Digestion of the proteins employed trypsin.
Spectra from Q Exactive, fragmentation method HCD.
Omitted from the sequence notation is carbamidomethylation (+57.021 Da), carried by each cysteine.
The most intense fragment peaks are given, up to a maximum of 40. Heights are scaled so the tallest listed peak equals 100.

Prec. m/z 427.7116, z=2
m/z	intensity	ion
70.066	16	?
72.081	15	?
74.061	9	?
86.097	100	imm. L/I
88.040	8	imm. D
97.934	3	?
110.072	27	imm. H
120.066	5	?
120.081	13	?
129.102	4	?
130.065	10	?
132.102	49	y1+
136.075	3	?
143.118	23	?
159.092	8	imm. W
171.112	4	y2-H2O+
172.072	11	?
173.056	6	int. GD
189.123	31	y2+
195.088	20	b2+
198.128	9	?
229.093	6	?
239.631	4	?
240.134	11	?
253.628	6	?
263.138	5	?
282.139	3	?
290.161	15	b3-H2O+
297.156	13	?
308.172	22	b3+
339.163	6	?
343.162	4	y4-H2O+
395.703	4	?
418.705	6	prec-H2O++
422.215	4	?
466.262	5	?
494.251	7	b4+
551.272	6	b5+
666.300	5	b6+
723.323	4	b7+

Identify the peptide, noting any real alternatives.
HGLWGDGL
ID confidence: firm, 99%

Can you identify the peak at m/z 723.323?
You are looking at b7+ at m/z 723.323, which corresponds to the first 7 residues (HGLWGDG), charge 1+.

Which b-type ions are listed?
b2, b3, b4, b5, b6 and b7.

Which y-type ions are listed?
y1 and y2.